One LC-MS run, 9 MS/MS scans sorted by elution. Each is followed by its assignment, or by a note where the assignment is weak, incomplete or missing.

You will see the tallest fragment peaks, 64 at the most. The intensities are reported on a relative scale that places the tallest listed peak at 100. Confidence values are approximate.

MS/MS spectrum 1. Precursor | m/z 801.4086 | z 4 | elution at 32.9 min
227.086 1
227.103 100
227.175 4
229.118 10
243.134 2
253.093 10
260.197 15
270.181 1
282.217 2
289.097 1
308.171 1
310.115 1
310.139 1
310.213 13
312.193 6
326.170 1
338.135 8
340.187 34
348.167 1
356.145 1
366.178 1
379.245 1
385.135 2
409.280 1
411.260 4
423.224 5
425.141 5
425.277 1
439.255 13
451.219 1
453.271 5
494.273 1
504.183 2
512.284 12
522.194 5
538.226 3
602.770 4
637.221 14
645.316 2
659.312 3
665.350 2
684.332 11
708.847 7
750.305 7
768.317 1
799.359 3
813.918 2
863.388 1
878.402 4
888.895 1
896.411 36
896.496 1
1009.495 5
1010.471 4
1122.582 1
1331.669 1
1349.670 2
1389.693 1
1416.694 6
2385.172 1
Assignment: RYASIC(cam)QMHGIVPIVEPEILPDGDHDLK
Certainty: 90%
Molecular formula: C141H224N38O43S2
Theoretical neutral mass: 3201.5951 Da
Termini: one end was not made by the enzyme
Order not shown by the fragments: R1-G10, P13-I14, V15-E18, G23-D24, H25-D26, L27-K28
Fragment matches:
260.197: y2
512.284: y4
684.332: y6
799.359: y7
896.411: y8
1009.495: y9
1122.582: y10
602.770: b10 2+
659.312: b11 2+
1416.694: b12
708.847: b12 2+
813.918: b14 2+
494.273: y4-H2O
878.402: y8-H2O
270.181: internal GIV
308.171: internal HGI
310.115: internal GDH
310.213: internal IVP
326.170: internal VEP
338.135: internal EPE-H2O
340.187: internal PEI
356.145: internal EPE
366.178: internal HDL
385.135: internal PDGD
409.280: internal VPIV
425.141: internal DGDH
439.255: internal PIVE
453.271: internal PEIL
522.194: internal PDGDH
637.221: internal PDGDHD
665.350: internal PIVEPE

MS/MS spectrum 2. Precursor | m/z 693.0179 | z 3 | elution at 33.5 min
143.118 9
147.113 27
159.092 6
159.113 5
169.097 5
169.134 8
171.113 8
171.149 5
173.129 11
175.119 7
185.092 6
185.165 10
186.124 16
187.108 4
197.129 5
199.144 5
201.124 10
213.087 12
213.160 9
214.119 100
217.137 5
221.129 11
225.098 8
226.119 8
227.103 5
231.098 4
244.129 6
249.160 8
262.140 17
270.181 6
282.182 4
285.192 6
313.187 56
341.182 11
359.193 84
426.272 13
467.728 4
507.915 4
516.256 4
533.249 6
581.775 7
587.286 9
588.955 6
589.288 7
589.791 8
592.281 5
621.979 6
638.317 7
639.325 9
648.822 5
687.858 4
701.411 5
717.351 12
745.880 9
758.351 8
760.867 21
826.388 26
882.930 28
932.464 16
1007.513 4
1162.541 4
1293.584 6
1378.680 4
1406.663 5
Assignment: (carb)-AVVLMSHLGRPDGNPMPDK
Certainty: 90%
Molecular formula: C88H145N27O27S2
Theoretical neutral mass: 2076.0245 Da
Order not shown by the fragments: A1-V2, G9-D12, G13-N14, P15-M16
Fragment matches:
147.113: y1
262.140: y2
359.193: y3
587.286: y5
758.351: y7
592.281: y11 2+
648.822: y12 2+
717.351: y13 2+
760.867: y14 2+
826.388: y15 2+
882.930: y16 2+
588.955: y16 3+
932.464: y17 2+
621.979: y17 3+
214.119: b2
313.187: b3
426.272: b4
745.880: b14 2+
244.129: y2-H2O
341.182: y3-H2O
186.124: a2
285.192: a3
143.118: internal LG-CO
171.113: internal LG
171.149: internal VV-CO
185.092: internal PD-CO
185.165: internal VL-CO
199.144: internal VV
213.087: internal PD
213.160: internal VL
225.098: internal SH
589.288: y16 3+ M+1

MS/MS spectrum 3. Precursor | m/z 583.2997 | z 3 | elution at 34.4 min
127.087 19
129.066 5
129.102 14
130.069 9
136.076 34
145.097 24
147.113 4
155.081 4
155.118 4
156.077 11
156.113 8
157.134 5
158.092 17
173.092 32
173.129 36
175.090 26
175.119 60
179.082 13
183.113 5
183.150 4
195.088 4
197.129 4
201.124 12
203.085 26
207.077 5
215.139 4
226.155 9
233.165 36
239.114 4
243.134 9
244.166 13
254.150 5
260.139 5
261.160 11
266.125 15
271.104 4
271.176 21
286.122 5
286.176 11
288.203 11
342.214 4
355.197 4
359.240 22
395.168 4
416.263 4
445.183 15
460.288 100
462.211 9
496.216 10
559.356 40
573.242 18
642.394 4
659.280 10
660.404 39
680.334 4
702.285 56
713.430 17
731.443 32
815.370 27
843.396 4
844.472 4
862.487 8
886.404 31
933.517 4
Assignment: (carb)-YTHQEIAMATVTALR
Certainty: 90%
Molecular formula: C75H122N22O24S
Theoretical neutral mass: 1746.8723 Da
Order not shown by the fragments: T2-H3
Fragment matches:
175.119: y1
288.203: y2
359.240: y3
460.288: y4
559.356: y5
660.404: y6
731.443: y7
862.487: y8
933.517: y9
207.077: b1
445.183: b3
573.242: b4
702.285: b5
815.370: b6
886.404: b7
158.092: y1-NH3
271.176: y2-NH3
342.214: y3-NH3
642.394: y6-H2O
713.430: y7-H2O
844.472: y8-H2O
179.082: a1
145.097: internal AT-CO
155.081: internal AT-H2O
173.092: internal AT
173.129: internal TV-CO
175.090: internal AM-CO
183.113: internal TV-H2O
201.124: internal TV
203.085: internal AM
215.139: internal EI-CO
239.114: internal TH
243.134: internal EI
266.125: internal HQ
286.176: internal TAL
395.168: internal HQE
496.216: internal THQE
136.076: Y immonium

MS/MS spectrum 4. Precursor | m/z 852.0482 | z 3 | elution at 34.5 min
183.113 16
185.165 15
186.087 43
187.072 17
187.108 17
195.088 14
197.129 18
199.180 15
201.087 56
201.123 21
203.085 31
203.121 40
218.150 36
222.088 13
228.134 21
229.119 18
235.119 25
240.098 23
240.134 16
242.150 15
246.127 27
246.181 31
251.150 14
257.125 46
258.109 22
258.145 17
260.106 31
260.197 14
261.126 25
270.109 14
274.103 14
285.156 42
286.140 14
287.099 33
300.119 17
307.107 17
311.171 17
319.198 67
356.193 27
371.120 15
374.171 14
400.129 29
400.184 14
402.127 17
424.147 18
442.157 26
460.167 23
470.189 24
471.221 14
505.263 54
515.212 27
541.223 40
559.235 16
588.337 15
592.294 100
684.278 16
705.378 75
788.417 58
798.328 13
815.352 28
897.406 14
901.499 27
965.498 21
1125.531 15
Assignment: AEGSDVANAVLDGN(deam)DC(cam)IM(ox)LSGETAK
Certainty: 80%
Fragment matches:
218.150: y2
319.198: y3
505.263: y5
592.294: y6
705.378: y7
965.498: y9
1125.531: y10
201.087: b2
258.109: b3
460.167: b5
559.235: b6
815.352: b9
201.123: y2-NH3
788.417: y8-CH4SO
901.499: y9-CH4SO
240.098: b3-H2O
442.157: b5-H2O
541.223: b6-H2O
798.328: b9-NH3
240.134: internal LSG-H2O
257.125: internal ANA
258.145: internal LSG
274.103: internal EGS
285.156: internal VAN
286.140: internal DVA
356.193: internal VANA
400.184: internal DVAN

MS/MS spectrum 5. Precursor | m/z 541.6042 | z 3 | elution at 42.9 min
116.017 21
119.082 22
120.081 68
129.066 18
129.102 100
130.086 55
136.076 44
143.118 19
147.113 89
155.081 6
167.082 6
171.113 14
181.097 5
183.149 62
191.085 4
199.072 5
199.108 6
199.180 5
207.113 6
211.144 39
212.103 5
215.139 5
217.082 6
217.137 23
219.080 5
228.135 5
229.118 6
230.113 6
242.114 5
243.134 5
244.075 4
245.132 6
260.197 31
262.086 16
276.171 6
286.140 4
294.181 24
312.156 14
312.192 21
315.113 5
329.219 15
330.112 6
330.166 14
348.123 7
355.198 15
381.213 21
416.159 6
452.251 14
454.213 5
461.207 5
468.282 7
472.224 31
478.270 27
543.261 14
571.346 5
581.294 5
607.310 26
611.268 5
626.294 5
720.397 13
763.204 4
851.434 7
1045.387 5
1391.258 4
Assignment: PITC(cam)ATQMLESMIK
Certainty: 99%
Molecular formula: C68H119N17O22S3
Theoretical neutral mass: 1621.7878 Da
Order not shown by the fragments: P1-I2, T6-Q7, S11-M12
Fragment matches:
147.113: y1
260.197: y2
478.270: y4
607.310: y5
720.397: y6
851.434: y7
211.144: b2
312.192: b3
472.224: b4
543.261: b5
129.102: y1-H2O
130.086: y1-NH3
294.181: b3-H2O
454.213: b4-H2O
626.294: b6-H2O
183.149: a2
191.085: internal SM-CO
199.072: internal ES-H2O
212.103: internal TQ-H2O
215.139: internal IT
217.082: internal ES
217.137: internal ML-CO
219.080: internal SM
230.113: internal TQ
243.134: internal LE
244.075: internal TC(cam)-H2O
245.132: internal ML
262.086: internal TC(cam)
312.156: internal LES-H2O
330.112: internal ESM-H2O
330.166: internal LES
348.123: internal ESM
461.207: internal MLES

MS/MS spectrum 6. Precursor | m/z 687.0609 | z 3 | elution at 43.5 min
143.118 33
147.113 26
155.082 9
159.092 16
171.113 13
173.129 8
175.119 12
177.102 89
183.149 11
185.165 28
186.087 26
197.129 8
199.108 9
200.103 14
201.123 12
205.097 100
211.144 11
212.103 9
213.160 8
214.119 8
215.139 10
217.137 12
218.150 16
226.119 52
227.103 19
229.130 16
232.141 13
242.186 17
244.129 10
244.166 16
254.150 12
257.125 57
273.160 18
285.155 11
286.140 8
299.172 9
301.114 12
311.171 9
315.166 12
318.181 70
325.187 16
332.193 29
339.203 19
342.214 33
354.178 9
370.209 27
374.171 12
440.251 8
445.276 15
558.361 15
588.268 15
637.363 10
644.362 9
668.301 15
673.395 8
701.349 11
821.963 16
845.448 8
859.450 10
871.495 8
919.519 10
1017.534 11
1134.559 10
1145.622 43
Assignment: GFLVGGAALKPEFVDIINAK
Certainty: 99%
Molecular formula: C97H155N23O26
Theoretical neutral mass: 2058.1514 Da
Termini: one end was not made by the enzyme
Order not shown by the fragments: G1-F2, G5-L9, P11-E12
Fragment matches:
147.113: y1
218.150: y2
332.193: y3
445.276: y4
558.361: y5
673.395: y6
919.519: y8
1145.622: y10
637.363: y11 2+
821.963: y16 2+
871.495: y17 2+
205.097: b2
318.181: b3
644.362: b13 2+
201.123: y2-NH3
315.166: y3-NH3
177.102: a2
185.165: internal LV-CO
186.087: internal NA
199.108: internal PE-CO
200.103: internal GAA
213.160: internal LV
214.119: internal VGG
227.103: internal PE
242.186: internal LK
257.125: internal GGAA
285.155: internal VGGA
299.172: internal INA
374.171: internal PEF
588.268: internal PEFVD
701.349: internal PEFVDI

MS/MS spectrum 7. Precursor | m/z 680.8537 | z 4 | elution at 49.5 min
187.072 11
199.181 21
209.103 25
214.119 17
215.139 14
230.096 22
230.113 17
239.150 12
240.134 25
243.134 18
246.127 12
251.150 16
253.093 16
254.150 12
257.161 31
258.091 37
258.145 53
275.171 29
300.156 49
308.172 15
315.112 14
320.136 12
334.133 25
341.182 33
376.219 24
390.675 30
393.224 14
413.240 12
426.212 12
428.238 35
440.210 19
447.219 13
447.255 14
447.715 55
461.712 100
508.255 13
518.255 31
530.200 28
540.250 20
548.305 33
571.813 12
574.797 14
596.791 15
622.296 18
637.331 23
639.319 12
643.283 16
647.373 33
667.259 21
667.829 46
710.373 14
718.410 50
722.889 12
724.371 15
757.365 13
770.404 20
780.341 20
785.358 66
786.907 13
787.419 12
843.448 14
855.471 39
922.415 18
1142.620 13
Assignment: (carb)-VIHDNYHIIEGLMSTVHAVTATQK
Certainty: 90%
Molecular formula: C119H190N34O37S
Theoretical neutral mass: 2719.3752 Da
Order not shown by the fragments: V1-H3, S14-V16, Q23-K24
Fragment matches:
275.171: y2
376.219: y3
447.255: y4
548.305: y5
647.373: y6
718.410: y7
855.471: y8
428.238: y8 2+
1142.620: y11
571.813: y11 2+
637.331: y12 2+
786.907: y15 2+
843.448: y16 2+
393.224: b3
508.255: b4
622.296: b5
785.358: b6
922.415: b7
461.712: b7 2+
518.255: b8 2+
574.797: b9 2+
639.319: b10 2+
667.829: b11 2+
724.371: b12 2+
257.161: y2-H2O
258.145: y2-NH3
757.365: a6
187.072: internal EG
209.103: internal HA
215.139: internal IE-CO
230.113: internal TQ
243.134: internal IE
251.150: internal IH
253.093: internal HD
300.156: internal IEG
308.172: internal VHA
413.240: internal IIEG
530.200: internal HDNY

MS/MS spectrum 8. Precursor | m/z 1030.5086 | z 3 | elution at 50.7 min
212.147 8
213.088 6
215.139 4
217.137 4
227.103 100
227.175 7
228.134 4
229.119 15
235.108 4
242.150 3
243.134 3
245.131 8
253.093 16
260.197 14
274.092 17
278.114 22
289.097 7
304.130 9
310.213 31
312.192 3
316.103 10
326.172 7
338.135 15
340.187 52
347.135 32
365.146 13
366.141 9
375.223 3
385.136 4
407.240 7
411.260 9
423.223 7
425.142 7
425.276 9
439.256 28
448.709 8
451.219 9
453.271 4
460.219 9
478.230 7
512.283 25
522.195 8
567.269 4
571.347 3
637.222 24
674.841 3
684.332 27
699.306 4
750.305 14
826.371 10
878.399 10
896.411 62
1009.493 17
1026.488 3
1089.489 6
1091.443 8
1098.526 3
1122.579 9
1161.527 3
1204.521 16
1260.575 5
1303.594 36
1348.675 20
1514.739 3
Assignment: (carb)-YASIC(cam)QMHGIVPIVEPEILPDGDHDLK
Certainty: 80%
Fragment matches:
260.197: y2
375.223: y3
512.283: y4
684.332: y6
896.411: y8
448.709: y8 2+
1009.493: y9
1122.579: y10
1348.675: y12
674.841: y12 2+
278.114: b2
365.146: b3
478.230: b4
1091.443: b9
1204.521: b10
1303.594: b11
878.399: y8-H2O
347.135: b3-H2O
460.219: b4-H2O
310.213: internal IVP
326.172: internal VEP
340.187: internal PEI
385.136: internal PDGD
407.240: internal HGIV
425.142: internal DGDH
439.256: internal PIVE
453.271: internal PEIL
522.195: internal PDGDH
637.222: internal PDGDHD

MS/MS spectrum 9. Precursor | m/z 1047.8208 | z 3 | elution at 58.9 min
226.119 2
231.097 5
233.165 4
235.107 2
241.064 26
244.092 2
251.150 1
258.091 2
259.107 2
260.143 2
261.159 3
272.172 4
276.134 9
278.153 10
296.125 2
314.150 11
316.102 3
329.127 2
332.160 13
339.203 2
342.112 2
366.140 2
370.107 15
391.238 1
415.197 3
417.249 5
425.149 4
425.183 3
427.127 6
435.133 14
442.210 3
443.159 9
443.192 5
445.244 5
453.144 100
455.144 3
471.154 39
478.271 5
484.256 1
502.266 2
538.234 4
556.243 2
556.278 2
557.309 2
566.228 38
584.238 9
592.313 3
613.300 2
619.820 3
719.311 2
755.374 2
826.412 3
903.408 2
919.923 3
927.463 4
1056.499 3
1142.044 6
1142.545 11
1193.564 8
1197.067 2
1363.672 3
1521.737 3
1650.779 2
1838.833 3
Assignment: C(pyrocam)PETLFQPSFIGMESAGIHETAYNSIMK
Certainty: 75%
Fragment matches:
278.153: y2
391.238: y3
478.271: y4
592.313: y5
755.374: y6
826.412: y7
927.463: y8
1056.499: y9
1193.564: y10
1363.672: y12
1521.737: y14
1650.779: y15
1838.833: y17
919.923: y17 2+
1142.044: y21 2+
241.064: b2
370.107: b3
471.154: b4
584.238: b5
260.143: y2-H2O
1197.067: y22-H2O 2+
453.144: b4-H2O
566.228: b5-H2O
342.112: a3
443.159: a4
556.243: a5
226.119: internal QP
231.097: internal ET
233.165: internal LF-CO
235.107: internal SF
251.150: internal IH
261.159: internal LF
276.134: internal FQ
314.150: internal PSF-H2O
332.160: internal PSF
445.244: internal PSFI
502.266: internal PSFIG
1142.545: y21 2+ M+1

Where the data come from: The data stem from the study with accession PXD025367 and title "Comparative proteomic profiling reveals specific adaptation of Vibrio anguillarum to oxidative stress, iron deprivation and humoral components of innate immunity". Sample details: organism: Vibrio anguillarum. For digestion, trypsin was used. The mass spectrometer used was Q Exactive, with HCD as the fragmentation method.